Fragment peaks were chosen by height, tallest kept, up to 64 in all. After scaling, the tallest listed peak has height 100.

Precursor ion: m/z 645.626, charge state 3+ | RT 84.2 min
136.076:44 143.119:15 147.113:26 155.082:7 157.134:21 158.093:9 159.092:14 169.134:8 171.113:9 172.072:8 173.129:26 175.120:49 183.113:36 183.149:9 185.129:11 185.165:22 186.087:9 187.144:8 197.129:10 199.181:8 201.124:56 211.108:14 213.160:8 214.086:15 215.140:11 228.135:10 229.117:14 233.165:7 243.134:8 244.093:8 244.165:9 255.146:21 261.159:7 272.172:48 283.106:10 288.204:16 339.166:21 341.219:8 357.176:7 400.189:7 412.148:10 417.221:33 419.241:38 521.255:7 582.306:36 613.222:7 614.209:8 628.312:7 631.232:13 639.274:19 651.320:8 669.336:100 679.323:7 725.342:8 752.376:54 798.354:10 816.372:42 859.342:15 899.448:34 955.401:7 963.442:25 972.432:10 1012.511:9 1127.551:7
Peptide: EVQGNESDLFM[+15.9949]SYFPR (prob. 0.99)
Modifications: oxidation on M11 | Calculated monoisotopic mass: 1933.8516 Da | Bonds covered: 10 of 15 | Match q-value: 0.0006 | Neutral mass: 1933.856 Da | Residues the ladder does not order: E1-V2, G4-D8
Fragment assignments:
y1+	175.120
y2+	272.172
y3+	419.241
y4+	582.306
y5+	669.336
y6+	816.372
y7+	963.442
b2+	229.117
b3+	357.176
b8+	859.342
b9+	972.432
y1-NH3+	158.093
y2-NH3+	255.146
y5-H2O+	651.320
y6-CH4SO+	752.376
y6-H2O+	798.354
y7-CH4SO+	899.448
y9-CH4SO+	1127.551
b2-H2O+	211.108
b3-H2O+	339.166
b6-H2O+	639.274
b9-NH3+	955.401
a2+	201.124
internal-GN	172.072
internal-QG	186.087
internal-VQ	228.135
internal-LF-CO	233.165
internal-NE	244.093
internal-LF	261.159
imm. Y	136.076

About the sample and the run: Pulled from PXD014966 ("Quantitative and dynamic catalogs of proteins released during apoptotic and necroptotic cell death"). Sample: Homo sapiens. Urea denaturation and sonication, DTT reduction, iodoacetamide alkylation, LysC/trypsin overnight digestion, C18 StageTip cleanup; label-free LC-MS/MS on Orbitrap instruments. Sample details: time: 3 h; method: label-free. For digestion, trypsin was used. Precursor fragmentation: HCD.